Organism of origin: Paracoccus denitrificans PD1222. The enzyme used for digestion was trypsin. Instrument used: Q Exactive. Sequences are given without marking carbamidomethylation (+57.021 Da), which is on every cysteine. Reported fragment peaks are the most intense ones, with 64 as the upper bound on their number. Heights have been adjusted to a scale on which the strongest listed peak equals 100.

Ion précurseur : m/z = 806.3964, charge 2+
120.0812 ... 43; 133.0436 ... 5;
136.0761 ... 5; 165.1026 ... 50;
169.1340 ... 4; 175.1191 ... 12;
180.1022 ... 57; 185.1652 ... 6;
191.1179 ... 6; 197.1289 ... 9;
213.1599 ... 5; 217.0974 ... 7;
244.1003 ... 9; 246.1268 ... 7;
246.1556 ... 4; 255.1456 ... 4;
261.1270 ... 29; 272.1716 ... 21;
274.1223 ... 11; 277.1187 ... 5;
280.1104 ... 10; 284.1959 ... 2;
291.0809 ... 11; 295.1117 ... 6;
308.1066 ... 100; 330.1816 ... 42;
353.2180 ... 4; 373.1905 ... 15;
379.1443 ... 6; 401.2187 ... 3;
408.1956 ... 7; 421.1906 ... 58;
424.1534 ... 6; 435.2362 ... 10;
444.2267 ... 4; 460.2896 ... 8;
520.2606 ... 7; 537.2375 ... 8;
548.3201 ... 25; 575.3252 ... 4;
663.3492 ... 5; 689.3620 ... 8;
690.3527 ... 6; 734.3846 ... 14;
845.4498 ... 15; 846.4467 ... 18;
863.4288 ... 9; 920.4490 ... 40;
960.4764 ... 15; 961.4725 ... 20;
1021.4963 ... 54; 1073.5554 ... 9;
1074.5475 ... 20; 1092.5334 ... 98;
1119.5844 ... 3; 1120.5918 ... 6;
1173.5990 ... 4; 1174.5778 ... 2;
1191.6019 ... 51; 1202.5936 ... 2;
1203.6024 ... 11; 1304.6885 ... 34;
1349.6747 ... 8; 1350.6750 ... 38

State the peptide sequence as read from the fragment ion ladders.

Taking the precursor at m/z 806.3964 with its charge of 2+, we get a neutral mass of 1610.778 Da.

y series, C-terminal end first, starting from the mass of water plus a proton (19.018):
y1 175.1191: +156.1013 = R
y2 272.1716: +97.0525 = P
y3 435.2362: +163.0646 = Y
y4 548.3201: +113.0839 = L/I
y5 663.3492: +115.0291 = D
y6 734.3846: +71.0354 = A
y7 863.4288: +129.0442 = E
y8 920.4490: +57.0202 = G
y9 1021.4963: +101.0473 = T
y10 1092.5334: +71.0371 = A
y11 1191.6019: +99.0685 = V
y12 1304.6885: +113.0866 = L/I
MH+ minus the last y ion: 307.10 = perhaps C(+57.02) + F (order unknown)

b series, N-terminal end first, starting from the mass of a proton (1.007):
b2 308.1066: +307.0993 = perhaps C(+57.02) + F (order unknown)
b3 421.1906: +113.0840 = L/I
b4 520.2606: +99.0700 = V

The steps fix <307.0993>LVATGEADLYPR, where a mass stands for residues that they leave open. Read L as L or I.

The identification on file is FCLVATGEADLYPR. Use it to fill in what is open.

FC(cam) accounts for the 307.0993 gap (calc. 307.099).
The peptide's calculated mass is 1610.776 Da.

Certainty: firm, 99%
Matched peaks: [(308.1066, "b2"), (1092.5334, "y10"), (421.1906, "b3"), (1021.4963, "y9"), (1191.6019, "y11"), (120.0812, "F immonium"), (920.4490, "y8"), (1304.6885, "y12"), (548.3201, "y4"), (272.1716, "y2"), (373.1905, "internal-CLV"), (734.3846, "y6"), (175.1191, "y1"), (274.1223, "internal-CL"), (280.1104, "a2"), (435.2362, "y3"), (863.4288, "y7"), (246.1268, "internal-CL-CO"), (520.2606, "b4"), (185.1652, "internal-LV-CO"), (136.0761, "Y immonium"), (133.0436, "C(cam) immonium"), (213.1599, "internal-LV"), (663.3492, "y5"), (444.2267, "internal-CLVA"), (255.1456, "y2-NH3"), (1173.5990, "y11-H2O"), (1174.5778, "y11-NH3"), (284.1959, "internal-LVA")]